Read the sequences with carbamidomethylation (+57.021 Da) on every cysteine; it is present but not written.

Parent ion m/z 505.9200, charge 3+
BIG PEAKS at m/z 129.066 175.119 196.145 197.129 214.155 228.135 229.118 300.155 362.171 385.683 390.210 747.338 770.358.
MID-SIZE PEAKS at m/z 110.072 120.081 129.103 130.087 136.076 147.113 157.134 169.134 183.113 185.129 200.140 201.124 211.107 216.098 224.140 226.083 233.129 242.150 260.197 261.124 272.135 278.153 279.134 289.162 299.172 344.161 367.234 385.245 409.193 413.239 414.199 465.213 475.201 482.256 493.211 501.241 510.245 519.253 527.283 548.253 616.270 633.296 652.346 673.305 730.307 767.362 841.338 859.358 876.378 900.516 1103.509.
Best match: LDAINLENNETNR
How sure: confident
Chemical formula: C61H102N20O25
Calculated monoisotopic mass: 1514.7325 Da
Bonds covered: 11 of 12
Residues whose order the peaks leave open: L1-D2
Peak identities: 175.119 y1, 201.124 a2, 211.107 b2-H2O, 229.118 b2, 272.135 y2-NH3, 289.162 y2, 299.172 AIN internal, 300.155 b3, 385.245 a4, 390.210 y3, 413.239 b4, 414.199 DAIN internal, 501.241 y4-H2O, 519.253 y4, 527.283 b5, 616.270 y5-NH3, 633.296 y5, 730.307 y6-NH3, 747.338 y6, 859.358 y7-NH3, 876.378 y7, 1103.509 y9
Likely also present: QIPYTMMK/2 at m/z 506.26, with 147.113 y1, 242.150 b2, 278.153 y2, 409.193 y3, 510.245 y4, 673.305 y5, 770.358 y6

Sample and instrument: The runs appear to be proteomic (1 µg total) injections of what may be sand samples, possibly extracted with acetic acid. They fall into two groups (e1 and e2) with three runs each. Proteolytic enzyme: trypsin. Fragmentation type: HCD.